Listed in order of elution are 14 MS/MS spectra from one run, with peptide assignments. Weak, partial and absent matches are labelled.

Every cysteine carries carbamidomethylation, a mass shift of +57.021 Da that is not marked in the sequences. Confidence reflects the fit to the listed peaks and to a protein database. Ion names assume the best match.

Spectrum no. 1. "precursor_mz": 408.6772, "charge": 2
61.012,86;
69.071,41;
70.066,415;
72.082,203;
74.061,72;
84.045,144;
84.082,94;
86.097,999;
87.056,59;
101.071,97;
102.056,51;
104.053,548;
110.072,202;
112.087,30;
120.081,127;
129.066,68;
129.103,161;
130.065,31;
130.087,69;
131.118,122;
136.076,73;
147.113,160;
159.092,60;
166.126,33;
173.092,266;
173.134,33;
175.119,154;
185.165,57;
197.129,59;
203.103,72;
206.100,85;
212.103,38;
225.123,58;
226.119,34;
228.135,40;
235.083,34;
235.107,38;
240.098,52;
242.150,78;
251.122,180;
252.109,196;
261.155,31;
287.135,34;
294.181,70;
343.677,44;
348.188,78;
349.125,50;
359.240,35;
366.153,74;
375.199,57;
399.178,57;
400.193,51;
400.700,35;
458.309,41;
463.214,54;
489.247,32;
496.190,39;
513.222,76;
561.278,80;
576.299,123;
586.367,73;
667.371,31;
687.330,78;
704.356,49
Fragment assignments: no ion series assigned
Candidates, best first: unassigned

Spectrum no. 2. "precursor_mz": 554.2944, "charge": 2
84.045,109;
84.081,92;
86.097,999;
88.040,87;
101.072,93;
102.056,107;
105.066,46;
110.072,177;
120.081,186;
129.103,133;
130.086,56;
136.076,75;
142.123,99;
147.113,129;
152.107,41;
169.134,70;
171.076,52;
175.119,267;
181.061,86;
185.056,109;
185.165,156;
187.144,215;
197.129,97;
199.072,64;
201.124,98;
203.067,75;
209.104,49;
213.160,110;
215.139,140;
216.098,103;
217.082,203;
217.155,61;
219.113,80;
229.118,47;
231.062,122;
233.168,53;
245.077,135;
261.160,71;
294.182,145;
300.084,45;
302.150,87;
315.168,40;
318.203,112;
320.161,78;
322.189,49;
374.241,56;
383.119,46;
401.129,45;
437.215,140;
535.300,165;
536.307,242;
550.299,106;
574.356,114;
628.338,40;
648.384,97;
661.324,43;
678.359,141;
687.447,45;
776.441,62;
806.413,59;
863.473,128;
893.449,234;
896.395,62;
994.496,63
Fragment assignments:
86.097  imm L/I
175.119  y1
893.449  y7
187.144  a2
120.081  imm F
678.359  y5
215.139  b2
437.215  y3
84.045  imm Q-NH3
550.299  y4
197.129  b2-H2O
101.072  imm Q
88.040  imm D
994.496  y8
806.413  y6
Candidates, best first:
1. LTSQQIFDR (0.99)
Calculated mass: 1106.5720 Da | Cleavages seen: 7 of 8 | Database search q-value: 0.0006

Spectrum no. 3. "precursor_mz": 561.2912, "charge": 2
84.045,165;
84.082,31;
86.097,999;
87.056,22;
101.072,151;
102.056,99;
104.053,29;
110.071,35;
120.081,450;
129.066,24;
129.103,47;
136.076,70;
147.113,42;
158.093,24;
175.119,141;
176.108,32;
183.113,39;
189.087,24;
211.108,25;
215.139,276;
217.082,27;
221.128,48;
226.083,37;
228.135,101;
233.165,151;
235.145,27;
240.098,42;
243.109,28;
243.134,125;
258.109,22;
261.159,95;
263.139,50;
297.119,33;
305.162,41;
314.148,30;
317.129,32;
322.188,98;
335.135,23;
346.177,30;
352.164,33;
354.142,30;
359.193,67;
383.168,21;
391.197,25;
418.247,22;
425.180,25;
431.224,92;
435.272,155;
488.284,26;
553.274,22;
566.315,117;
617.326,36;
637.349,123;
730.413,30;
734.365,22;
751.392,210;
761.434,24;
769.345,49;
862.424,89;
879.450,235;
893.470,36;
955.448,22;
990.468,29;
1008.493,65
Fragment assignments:
86.097  imm L/I
120.081  imm F
215.139  a2
879.450  y7
751.392  y6
84.045  imm E-H2O
435.272  y3
233.165  int. LF-CO
101.072  imm Q
175.119  y1
243.134  b2
637.349  y5
566.315  y4
102.056  imm E
322.188  y2
261.159  int. LF
862.424  y7-NH3
1008.493  y8
240.098  int. EQ-H2O
305.162  y2-NH3
317.129  int. NAM
314.148  int. QNA
104.053  imm M
243.109  int. QN
158.093  y1-NH3
734.365  y6-NH3
418.247  y3-NH3
258.109  int. EQ
87.056  imm N
Candidates, best first:
1. LEQNAMLFR (0.99)
Calculated mass: 1120.5699 Da | Cleavages seen: 8 of 8 | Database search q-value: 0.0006

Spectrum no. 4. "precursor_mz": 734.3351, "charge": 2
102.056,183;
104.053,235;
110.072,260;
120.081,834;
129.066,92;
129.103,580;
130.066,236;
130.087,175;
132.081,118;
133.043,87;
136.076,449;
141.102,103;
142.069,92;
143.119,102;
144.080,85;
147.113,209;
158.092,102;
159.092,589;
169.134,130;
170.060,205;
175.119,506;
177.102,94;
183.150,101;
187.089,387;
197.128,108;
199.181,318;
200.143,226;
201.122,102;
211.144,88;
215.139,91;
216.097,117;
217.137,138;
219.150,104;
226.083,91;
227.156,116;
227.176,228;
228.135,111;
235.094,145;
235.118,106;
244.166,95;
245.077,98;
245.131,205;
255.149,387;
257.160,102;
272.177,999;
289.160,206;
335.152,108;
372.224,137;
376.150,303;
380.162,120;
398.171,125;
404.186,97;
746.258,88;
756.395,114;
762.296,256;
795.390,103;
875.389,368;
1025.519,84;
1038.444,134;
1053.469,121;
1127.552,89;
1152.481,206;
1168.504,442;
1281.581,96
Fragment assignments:
272.177  a2
159.092  imm W
129.103  y1-H2O
136.076  imm Y
1168.504  y9
147.113  y1
102.056  imm E
130.087  y1-NH3
1053.469  y8
795.390  y6
1281.581  y10
Candidates, best first:
1. WIDEEEENLYK (0.90)
Calculated mass: 1466.6565 Da | Cleavages seen: 5 of 10 | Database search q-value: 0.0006

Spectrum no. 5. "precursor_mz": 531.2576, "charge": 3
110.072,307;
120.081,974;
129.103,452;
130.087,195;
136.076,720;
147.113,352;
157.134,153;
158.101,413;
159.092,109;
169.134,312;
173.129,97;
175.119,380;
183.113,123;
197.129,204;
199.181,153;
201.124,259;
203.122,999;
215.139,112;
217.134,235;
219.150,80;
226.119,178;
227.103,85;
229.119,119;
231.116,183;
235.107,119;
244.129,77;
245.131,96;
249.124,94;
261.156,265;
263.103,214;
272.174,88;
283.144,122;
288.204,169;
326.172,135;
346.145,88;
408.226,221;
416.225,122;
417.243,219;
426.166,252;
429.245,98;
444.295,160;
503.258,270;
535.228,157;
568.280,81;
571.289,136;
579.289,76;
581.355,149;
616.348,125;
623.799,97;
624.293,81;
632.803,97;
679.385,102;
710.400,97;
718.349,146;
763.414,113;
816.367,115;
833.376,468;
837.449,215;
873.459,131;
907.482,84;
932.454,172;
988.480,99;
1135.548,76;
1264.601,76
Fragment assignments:
120.081  imm F
136.076  imm Y
175.119  y1
110.072  imm H
426.166  int. FDY
444.295  y4
581.355  y5
326.172  int. PVE
873.459  y7
988.480  y8
623.799  y10-H2O²⁺
632.803  y10²⁺
710.400  y6
568.280  y9²⁺
624.293  y10-NH3²⁺
1135.548  y9
1264.601  y10
Candidates, best first:
1. MPVEFDYEHGLVR (0.98)
Calculated mass: 1590.7501 Da | Cleavages seen: 8 of 12 | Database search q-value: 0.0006

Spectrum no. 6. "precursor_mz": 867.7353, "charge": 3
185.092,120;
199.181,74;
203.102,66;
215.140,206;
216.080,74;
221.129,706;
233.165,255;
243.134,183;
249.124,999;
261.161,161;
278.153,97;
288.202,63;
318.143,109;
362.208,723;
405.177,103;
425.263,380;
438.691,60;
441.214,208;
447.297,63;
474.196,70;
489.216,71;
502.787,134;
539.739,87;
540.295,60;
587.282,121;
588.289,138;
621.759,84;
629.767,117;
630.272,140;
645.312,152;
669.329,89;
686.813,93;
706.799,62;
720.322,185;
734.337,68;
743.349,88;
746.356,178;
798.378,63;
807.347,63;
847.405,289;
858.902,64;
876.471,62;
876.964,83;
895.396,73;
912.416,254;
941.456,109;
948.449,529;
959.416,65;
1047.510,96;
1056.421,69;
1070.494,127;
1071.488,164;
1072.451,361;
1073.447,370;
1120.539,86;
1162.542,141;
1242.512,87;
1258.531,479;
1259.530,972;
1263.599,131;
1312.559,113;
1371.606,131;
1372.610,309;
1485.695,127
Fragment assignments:
948.449  y8
847.405  b8
441.214  y3
215.140  a2
243.134  b2
746.356  y6
645.312  y5
1162.542  y10
588.289  y4
1263.599  y11
318.143  int. PGY
405.177  int. PGYS
278.153  y2
1047.510  y9
734.337  b7
Candidates, best first:
1. IEPGYSSIDSSTTTDVTTTGFYMK (0.99)
Calculated mass: 2600.1840 Da | Cleavages seen: 12 of 23 | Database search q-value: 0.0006

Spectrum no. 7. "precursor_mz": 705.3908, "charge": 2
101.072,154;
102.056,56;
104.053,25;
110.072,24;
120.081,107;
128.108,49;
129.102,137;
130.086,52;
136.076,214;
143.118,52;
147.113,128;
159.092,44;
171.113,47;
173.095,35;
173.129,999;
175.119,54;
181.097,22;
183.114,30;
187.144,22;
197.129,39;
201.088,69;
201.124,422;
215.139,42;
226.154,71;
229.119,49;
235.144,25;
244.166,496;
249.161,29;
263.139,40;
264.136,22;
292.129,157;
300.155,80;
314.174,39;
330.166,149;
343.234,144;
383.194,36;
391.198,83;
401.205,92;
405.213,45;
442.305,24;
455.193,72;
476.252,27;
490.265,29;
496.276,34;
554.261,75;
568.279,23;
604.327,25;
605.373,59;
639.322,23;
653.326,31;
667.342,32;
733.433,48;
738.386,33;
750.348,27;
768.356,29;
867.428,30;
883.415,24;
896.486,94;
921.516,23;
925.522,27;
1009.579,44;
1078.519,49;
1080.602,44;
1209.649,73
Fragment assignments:
173.129  a2
244.166  y2
201.124  b2
136.076  imm Y
292.129  int. YQ
101.072  imm Q
330.166  b3
343.234  y3
129.102  y1-H2O
147.113  y1
896.486  y7
401.205  b4
391.198  int. QYV
300.155  int. VEA
554.261  int. YQYV
1209.649  y10
455.193  int. YQY
226.154  y2-H2O
201.088  int. EA
605.373  y5
102.056  imm E
130.086  y1-NH3
229.119  int. VE
733.433  y6
405.213  int. LYQ
1009.579  y8
1080.602  y9
263.139  int. YV
197.129  int. VP
383.194  b4-H2O
496.276  b5-H2O
183.114  b2-H2O
490.265  int. QYVV
476.252  int. ALYQ
235.144  int. YV-CO
442.305  y4
568.279  int. LYQY
264.136  int. YQ-CO
Candidates, best first:
1. TVEALYQYVVPK (0.99)
Calculated mass: 1408.7602 Da | Cleavages seen: 10 of 11 | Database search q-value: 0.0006

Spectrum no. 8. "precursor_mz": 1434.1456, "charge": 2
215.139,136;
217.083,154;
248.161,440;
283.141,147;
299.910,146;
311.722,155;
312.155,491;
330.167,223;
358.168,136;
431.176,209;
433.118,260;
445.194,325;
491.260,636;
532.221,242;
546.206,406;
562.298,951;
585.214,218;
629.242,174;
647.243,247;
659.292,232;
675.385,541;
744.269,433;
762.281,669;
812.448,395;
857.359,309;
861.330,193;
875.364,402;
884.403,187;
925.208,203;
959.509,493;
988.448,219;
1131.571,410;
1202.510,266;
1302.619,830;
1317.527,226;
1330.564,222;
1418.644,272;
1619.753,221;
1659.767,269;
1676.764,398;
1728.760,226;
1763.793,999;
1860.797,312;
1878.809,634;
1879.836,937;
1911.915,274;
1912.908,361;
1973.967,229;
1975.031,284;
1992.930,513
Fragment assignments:
1763.793  y17
562.298  y5
1302.619  y12
762.281  b7
491.260  y4
1878.809  y18
675.385  y6
959.509  y8
312.155  b3-H2O
248.161  y2
744.269  b7-H2O
1131.571  y10
875.364  b8
1676.764  y16
812.448  y7
445.194  b4
1860.797  y18-H2O
857.359  b8-H2O
1659.767  y16-NH3
433.118  int. DSDD
647.243  b6
532.221  b5
330.167  b3
1330.564  b13-H2O
1619.753  y15
988.448  b9
431.176  int. LDSD
629.242  b6-H2O
217.083  b2
215.139  int. TL
Candidates, best first:
1. DTLDSDDLLDSGTTDGNGDFHLAGWTK selected as M+1 (0.99)
Calculated mass: 2865.2577 Da | Cleavages seen: 19 of 26 | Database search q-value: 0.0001

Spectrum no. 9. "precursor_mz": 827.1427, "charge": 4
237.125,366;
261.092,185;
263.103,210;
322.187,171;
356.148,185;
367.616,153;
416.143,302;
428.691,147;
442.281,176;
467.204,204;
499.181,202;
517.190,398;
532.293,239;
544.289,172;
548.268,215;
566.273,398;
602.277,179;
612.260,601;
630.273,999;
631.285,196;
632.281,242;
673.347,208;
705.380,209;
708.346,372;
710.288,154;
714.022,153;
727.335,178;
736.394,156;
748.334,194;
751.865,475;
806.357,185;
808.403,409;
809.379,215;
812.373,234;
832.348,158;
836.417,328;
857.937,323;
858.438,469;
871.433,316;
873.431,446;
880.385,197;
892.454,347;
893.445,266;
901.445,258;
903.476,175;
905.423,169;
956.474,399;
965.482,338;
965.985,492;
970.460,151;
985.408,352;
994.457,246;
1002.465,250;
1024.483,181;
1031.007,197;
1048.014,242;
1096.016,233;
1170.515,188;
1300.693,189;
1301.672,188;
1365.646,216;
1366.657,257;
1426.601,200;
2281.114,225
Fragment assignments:
630.273  b5
612.260  b5-H2O
965.985  b17²⁺ M+1
751.865  b13²⁺
858.438  b15²⁺ M+1
873.431  y8
808.403  b14²⁺
956.474  b17-H2O²⁺
517.190  b4
566.273  b5-CH4SO
237.125  y2
985.408  b8
892.454  b16-H2O²⁺
965.482  b17²⁺
857.937  b15²⁺
416.143  b3
901.445  b16²⁺
1366.657  b12 M+1
1002.465  y9
1365.646  b12
499.181  b4-H2O
1031.007  b18²⁺
261.092  int. ME
356.148  int. PEE
602.277  a5
727.335  b6
544.289  y5
322.187  int. LAH
428.691  b7²⁺
Candidates, best first:
1. M[Oxidation]MHTIPEEPVLAHIVSQMENESNQHVAAF (0.50)
2. MM[Oxidation]HTIPEEPVLAHIVSQMENESNQHVAAF (0.50)

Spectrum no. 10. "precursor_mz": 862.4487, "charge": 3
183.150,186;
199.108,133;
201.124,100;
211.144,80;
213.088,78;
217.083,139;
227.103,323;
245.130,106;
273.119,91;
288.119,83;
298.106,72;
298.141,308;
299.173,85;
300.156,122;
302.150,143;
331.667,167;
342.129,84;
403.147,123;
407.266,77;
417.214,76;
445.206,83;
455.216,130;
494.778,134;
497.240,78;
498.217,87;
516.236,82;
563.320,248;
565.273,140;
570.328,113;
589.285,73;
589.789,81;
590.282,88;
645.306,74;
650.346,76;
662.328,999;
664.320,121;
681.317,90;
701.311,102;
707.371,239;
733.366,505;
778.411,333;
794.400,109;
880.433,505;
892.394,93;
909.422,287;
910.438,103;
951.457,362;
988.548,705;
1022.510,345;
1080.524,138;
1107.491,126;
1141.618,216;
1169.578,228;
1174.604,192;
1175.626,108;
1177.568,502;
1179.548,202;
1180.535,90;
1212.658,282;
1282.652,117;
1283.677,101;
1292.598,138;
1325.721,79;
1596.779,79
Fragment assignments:
988.548  y10
1022.510  b9
778.411  y8
909.422  b8
1212.658  y23²⁺
563.320  y5
707.371  y7
1169.578  b10
1174.604  y12
494.778  y10²⁺
455.216  b8²⁺
1282.652  b11
794.400  b7
201.124  y2-NH3
892.394  b8-NH3
681.317  b6
299.173  int. LQG
1596.779  b14
417.214  int. PFTA
650.346  y6
Candidates, best first:
1. CVGNHLIDIFLQGEPIAGSPFTAK selected as M+1 (0.99)
Calculated mass: 2583.3155 Da | Cleavages seen: 13 of 23 | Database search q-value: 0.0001

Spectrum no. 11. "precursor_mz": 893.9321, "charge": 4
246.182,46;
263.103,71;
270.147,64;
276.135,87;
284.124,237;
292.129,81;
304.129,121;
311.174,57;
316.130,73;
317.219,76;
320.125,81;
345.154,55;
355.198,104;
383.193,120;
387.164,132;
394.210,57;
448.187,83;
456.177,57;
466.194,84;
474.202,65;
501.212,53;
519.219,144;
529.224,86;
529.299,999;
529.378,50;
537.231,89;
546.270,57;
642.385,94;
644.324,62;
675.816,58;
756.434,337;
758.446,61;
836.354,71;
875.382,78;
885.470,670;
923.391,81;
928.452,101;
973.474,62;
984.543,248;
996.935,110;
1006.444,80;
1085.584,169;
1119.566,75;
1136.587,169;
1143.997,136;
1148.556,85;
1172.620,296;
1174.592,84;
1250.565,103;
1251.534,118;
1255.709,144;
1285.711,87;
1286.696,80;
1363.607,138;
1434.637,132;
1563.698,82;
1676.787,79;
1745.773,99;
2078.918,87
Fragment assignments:
529.299  y5
885.470  y8
756.434  y7
1172.620  y11
984.543  y9
284.124  int. PDA
1085.584  y10
519.219  b6-H2O
387.164  int. AWE
304.129  b3-H2O
383.193  int. PDAV
996.935  b19-H2O²⁺
642.385  y6
537.231  b6
276.135  int. FQ
1285.711  y12
466.194  b5
448.187  b5-H2O
292.129  int. SFG
923.391  b9
317.219  y3
316.130  int. WE
474.202  int. SAWE
345.154  int. SAW
246.182  y2
Candidates, best first:
1. SSFGSAWEALGDDATREETFQLSTVENIPDAVK selected as M+2 (0.85)
Calculated mass: 3569.6798 Da | Cleavages seen: 13 of 32 | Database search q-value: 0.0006

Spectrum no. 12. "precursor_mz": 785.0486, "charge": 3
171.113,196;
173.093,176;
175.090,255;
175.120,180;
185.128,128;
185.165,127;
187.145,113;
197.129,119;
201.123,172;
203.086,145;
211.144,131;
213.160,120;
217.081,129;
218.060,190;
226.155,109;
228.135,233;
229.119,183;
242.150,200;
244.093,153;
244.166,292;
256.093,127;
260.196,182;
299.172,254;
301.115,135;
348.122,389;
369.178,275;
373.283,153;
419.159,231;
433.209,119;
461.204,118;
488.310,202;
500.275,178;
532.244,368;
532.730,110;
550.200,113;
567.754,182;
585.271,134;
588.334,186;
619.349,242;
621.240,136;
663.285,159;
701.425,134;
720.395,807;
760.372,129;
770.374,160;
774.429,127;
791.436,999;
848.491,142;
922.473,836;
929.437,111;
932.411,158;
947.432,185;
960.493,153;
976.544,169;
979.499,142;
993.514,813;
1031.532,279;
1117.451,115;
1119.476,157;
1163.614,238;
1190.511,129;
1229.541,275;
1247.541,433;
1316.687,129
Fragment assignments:
791.436  y7
922.473  y8
993.514  y9
720.395  y6
1247.541  b13
348.122  int. TMD
369.178  b4-H2O
1229.541  b13-H2O
175.090  int. AM-CO
299.172  int. GAGL
619.349  y5
1163.614  y11
419.159  int. ATMD
488.310  y4
242.150  int. AGL
171.113  int. IG
218.060  int. GC
947.432  b9
229.119  b2
260.196  y2
500.275  b5
173.093  int. AT
201.123  a2
1119.476  b11
244.093  int. N[Deamidated]GA
373.283  y3
203.086  int. AM
301.115  int. N[Deamidated]GAG
1190.511  b12
185.128  int. LA
461.204  int. TMDI
187.145  y3²⁺
929.437  b9-H2O
Candidates, best first:
1. LDGTIGCMVN[Deamidated]GAGLAMATMDIIK (0.95)
Calculated mass: 2352.1197 Da | Cleavages seen: 14 of 22 | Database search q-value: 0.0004

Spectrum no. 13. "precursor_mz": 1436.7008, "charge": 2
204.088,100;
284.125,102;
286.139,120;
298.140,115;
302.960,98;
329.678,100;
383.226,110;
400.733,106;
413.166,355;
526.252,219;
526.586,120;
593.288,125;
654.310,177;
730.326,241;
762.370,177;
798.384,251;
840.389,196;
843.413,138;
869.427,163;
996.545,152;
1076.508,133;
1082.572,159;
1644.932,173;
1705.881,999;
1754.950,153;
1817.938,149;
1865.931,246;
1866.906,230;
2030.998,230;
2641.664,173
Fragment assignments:
1705.881  y16
798.384  y7
1865.931  y17
730.326  b7
869.427  y8
843.413  b8
286.139  b3
Candidates, best first:
1. DGILSDEIYCPPETSVLLASYAMQAK selected as M+1 (0.90)
Calculated mass: 2870.3718 Da | Cleavages seen: 7 of 25 | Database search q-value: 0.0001

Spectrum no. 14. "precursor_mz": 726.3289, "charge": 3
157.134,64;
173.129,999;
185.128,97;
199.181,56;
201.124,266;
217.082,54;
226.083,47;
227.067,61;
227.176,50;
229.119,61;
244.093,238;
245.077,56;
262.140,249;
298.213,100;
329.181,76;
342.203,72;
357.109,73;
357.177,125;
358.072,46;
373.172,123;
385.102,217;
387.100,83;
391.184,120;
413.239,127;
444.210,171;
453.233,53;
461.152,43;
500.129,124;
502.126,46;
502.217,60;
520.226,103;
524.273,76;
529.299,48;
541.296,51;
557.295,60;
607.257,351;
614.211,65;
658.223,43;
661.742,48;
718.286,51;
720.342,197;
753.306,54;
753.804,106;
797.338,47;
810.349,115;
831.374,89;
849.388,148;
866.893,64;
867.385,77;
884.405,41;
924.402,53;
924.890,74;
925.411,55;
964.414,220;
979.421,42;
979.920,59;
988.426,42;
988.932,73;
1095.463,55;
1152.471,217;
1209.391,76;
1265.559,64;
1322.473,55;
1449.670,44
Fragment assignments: no ion series assigned
Candidates, best first: no confident match

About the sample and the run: The runs appear to be proteomic (1 µg total) injections of what may be sand samples, possibly extracted with acetic acid. They fall into two groups (e1 and e2) with three runs each. For digestion, trypsin was used. Method used for fragmentation: HCD.